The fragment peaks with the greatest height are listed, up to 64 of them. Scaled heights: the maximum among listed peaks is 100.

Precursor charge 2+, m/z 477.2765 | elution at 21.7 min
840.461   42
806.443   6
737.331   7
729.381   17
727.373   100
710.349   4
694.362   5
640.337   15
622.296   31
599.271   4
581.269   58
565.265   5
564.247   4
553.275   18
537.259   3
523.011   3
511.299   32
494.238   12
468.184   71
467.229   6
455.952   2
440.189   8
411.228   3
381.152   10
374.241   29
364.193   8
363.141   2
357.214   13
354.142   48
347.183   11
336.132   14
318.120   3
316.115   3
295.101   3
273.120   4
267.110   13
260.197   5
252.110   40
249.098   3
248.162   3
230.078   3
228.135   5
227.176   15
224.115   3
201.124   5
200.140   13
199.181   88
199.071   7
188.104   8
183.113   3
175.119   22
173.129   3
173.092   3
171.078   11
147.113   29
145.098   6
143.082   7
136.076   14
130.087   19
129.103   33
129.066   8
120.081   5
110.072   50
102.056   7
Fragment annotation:
ion	m/z
y(1)	147.11
y(2)	260.20
y(3)	374.24
y(4)	511.30
y(5)	640.34
y(6)	727.37
y(6)++	364.19
y(7)	840.46
b(2)	227.18
b(6)	694.36
y(1)-H2O	129.10
y(1)-NH3	130.09
y(3)-NH3	357.21
y(6)-NH3	710.35
a(2)	199.18
internal-LS-CO	173.13
internal-LS-H2O	183.11
internal-NL-CO	200.14
internal-LS	201.12
internal-HN-CO	224.12
internal-NL	228.14
internal-EH-H2O	249.10
internal-HN	252.11
internal-EH	267.11
internal-SEH-H2O	336.13
internal-SEH	354.14
internal-EHN-H2O	363.14
internal-EHN	381.15
internal-LSEH	467.23
internal-SEHN	468.18
internal-EHNL	494.24
imm. E	102.06
imm. H	110.07
Leading candidate: ILSEHNLK (very strong)
Chemical formula: C42H72N12O13
Calculated mass: 952.5342 Da
Precursor error: +4.5 ppm
Measured neutral mass: 952.538 Da
Order not fixed by the main ion series: none

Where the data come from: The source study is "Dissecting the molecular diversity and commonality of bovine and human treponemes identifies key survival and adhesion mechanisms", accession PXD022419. Recorded for this sample: material: cell pellet. Digestion of the proteins employed trypsin. MS used: Q Exactive.